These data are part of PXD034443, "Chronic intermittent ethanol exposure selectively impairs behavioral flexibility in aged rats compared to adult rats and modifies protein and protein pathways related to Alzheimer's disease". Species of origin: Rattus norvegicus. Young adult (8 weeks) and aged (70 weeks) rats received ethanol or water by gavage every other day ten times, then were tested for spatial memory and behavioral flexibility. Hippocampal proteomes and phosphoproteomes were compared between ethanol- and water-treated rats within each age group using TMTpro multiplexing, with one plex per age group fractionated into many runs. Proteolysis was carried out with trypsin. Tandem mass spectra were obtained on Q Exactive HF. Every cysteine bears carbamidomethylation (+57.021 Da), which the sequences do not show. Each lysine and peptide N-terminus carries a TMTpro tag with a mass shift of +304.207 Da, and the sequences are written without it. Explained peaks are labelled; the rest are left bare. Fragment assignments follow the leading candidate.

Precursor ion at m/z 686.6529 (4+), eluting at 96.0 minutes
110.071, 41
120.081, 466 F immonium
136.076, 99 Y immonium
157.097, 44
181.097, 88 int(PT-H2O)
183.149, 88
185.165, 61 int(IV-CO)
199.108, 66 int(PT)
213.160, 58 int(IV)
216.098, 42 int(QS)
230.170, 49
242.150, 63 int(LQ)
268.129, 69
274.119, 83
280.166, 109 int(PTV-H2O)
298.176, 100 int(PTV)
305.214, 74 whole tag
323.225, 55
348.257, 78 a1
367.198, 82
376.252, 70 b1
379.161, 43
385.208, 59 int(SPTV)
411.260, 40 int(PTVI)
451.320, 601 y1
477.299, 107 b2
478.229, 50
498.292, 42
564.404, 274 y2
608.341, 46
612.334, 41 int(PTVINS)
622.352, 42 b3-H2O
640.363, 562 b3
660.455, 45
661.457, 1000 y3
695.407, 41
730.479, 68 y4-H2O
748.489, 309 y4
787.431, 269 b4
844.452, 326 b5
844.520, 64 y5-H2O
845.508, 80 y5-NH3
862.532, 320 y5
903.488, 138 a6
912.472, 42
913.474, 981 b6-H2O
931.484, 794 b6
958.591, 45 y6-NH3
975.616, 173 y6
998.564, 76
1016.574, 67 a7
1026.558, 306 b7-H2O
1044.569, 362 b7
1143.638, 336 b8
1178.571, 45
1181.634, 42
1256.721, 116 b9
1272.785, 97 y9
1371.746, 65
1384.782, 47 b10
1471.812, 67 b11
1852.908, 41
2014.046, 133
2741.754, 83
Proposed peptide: ATYFGSIVLQSPTVINSPLK [0.99]
Elemental formula: C115[13C]14H209N25[15N]4O35; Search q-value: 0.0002; Observed mass: 2742.582 Da